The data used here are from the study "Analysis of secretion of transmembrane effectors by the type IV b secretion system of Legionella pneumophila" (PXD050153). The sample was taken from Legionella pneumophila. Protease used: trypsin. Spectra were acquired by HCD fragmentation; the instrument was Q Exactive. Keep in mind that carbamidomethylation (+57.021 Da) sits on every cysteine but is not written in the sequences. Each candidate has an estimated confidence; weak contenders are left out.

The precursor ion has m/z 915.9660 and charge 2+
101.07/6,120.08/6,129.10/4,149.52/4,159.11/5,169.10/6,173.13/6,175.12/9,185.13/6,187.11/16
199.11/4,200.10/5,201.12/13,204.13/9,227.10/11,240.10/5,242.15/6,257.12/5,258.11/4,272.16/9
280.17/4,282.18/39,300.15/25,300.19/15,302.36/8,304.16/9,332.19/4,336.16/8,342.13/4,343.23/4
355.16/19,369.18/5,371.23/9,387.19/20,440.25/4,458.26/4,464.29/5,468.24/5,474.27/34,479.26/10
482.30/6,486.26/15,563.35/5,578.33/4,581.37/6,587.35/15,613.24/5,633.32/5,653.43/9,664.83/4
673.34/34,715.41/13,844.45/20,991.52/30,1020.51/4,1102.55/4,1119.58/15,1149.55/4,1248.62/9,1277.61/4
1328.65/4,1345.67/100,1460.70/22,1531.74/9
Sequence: VSLADPEQFEQIGLER [0.99]
Calculated mass: 1829.9159 Da; Measured neutral mass: 1829.917 Da; Order taken from the database: V1-S2, G13-L14
Labelled peaks:
101.07/6 [imm Q],120.08/6 [imm F],129.10/4 [unknown],149.52/4 [unknown],159.11/5 [a2],169.10/6 [b2-H2O],173.13/6 [int. SL-CO],175.12/9 [y1],185.13/6 [int. LA],187.11/16 [b2]
199.11/4 [int. PE-CO],200.10/5 [unknown],201.12/13 [int. SL],204.13/9 [unknown],227.10/11 [int. PE],240.10/5 [int. EQ-H2O],242.15/6 [int. QI],257.12/5 [unknown],258.11/4 [int. EQ],272.16/9 [int. SLA]
280.17/4 [unknown],282.18/39 [b3-H2O],300.15/25 [int. LAD],300.19/15 [b3],302.36/8 [unknown],304.16/9 [y2],332.19/4 [unknown],336.16/8 [unknown],342.13/4 [int. DPE],343.23/4 [a4]
355.16/19 [int. PEQ],369.18/5 [unknown],371.23/9 [b4],387.19/20 [int. SLAD],440.25/4 [unknown],458.26/4 [a5],464.29/5 [unknown],468.24/5 [b5-H2O],474.27/34 [y4],479.26/10 [unknown]
482.30/6 [unknown],486.26/15 [b5],563.35/5 [unknown],578.33/4 [unknown],581.37/6 [unknown],587.35/15 [y5],613.24/5 [unknown],633.32/5 [unknown],653.43/9 [unknown],664.83/4 [y11-NH3 2+]
673.34/34 [y11 2+],715.41/13 [y6],844.45/20 [y7],991.52/30 [y8],1020.51/4 [unknown],1102.55/4 [y9-NH3],1119.58/15 [y9],1149.55/4 [unknown],1248.62/9 [y10],1277.61/4 [unknown]
1328.65/4 [y11-NH3],1345.67/100 [y11],1460.70/22 [y12],1531.74/9 [y13]